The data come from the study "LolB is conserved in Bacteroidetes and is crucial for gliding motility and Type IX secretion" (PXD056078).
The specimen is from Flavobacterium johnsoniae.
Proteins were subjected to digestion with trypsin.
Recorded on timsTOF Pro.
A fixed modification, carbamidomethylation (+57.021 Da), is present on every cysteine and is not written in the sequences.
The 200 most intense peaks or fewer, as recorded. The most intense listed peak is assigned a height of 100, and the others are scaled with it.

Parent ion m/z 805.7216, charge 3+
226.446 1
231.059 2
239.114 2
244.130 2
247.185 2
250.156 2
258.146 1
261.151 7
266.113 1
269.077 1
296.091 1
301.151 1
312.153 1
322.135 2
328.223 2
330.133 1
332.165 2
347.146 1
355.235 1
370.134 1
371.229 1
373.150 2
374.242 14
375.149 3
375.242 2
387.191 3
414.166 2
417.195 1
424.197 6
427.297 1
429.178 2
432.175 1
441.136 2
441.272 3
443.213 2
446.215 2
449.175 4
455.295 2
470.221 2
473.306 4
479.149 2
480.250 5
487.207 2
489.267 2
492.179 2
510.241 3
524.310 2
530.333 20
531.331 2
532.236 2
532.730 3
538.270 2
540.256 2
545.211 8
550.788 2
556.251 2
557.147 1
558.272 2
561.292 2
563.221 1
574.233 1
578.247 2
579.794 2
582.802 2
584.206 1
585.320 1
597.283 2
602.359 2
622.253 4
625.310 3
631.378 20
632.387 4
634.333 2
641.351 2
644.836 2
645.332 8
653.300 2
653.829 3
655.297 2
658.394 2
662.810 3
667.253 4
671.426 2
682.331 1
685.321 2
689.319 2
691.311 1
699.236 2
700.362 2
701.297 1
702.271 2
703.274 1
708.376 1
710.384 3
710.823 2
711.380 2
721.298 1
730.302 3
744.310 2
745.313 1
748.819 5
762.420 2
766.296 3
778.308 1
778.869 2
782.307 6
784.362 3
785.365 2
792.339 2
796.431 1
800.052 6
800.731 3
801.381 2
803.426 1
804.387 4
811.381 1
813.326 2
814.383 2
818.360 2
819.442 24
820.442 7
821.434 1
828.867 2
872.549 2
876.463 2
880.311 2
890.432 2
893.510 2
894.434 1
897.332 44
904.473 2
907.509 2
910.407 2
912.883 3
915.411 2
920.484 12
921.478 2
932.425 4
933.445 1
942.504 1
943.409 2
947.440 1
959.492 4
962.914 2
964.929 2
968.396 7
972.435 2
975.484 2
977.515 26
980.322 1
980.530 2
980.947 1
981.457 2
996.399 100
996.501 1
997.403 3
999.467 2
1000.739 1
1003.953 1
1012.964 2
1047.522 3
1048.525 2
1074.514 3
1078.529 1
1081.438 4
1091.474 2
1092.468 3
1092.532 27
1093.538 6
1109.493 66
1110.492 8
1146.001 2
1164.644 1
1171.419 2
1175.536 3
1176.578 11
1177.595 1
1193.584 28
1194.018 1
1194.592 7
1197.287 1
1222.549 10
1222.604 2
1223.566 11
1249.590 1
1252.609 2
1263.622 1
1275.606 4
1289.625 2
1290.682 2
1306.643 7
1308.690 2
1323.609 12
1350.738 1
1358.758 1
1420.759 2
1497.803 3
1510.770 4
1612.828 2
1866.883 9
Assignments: 261.151 y2 +NK; 374.242 y3 +I; 473.306 y4 +V; 530.333 y5 +G; 631.378 y6 +T; 762.420 y7 +M; 819.442 y8 +G; 920.484 y9 +T; 977.515 y10 +G; 489.267 y10^2; 1092.532 y11 +D; 1193.584 y12 +T; 1306.643 y13 +I; 653.829 y13^2; 710.384 y14^2 +L; 996.501 y19^2; 239.114 b2 +HT; 424.197 b4 +NA; 782.307 b7 +NED; 897.332 b8 +D; 449.175 b8^2; 996.399 b9 +V; 1109.493 b10 +L; 1222.549 b11 +I; 1323.609 b12 +T; 943.409 b18^2; 244.130 y2-NH3; 455.295 y4-H2O; 959.492 y10-H2O; 480.250 y10-H2O^2; 1074.514 y11-H2O; 1176.578 y12-NH3; 1289.625 y13-NH3; 644.836 y13-H2O^2; 645.332 y13-NH3^2; 880.311 b8-NH3; 1091.474 b10-H2O; 1092.468 b10-NH3; 653.300 b12-H2O^2; 710.823 b13-H2O^2; 818.360 b16-H2O^2; 962.914 b19-H2O^2; 1012.964 b20-NH3^2; 800.052 prec-NH3^3; 231.059 DD internal; 258.146 TGV internal; 328.223 LIT internal; 371.229 TGVI internal; 375.149 TDGT internal; 441.272 DVLI internal; 443.213 DDVL internal; 375.242 y3+i; 632.387 y6+i; 820.442 y8+i; 997.403 b9+i; 1093.538 y11+i; 1110.492 b10+i; 1194.592 y12+i
Match: HTNANEDDVLITDGTGMTGVINK
Chance of being right: 0.99
Modifications: none | Bonds covered: 17 of 22 | Observed mass: 2414.143 Da | Order taken from the database: H1-T2, N3-A4, N5-D7, N22-K23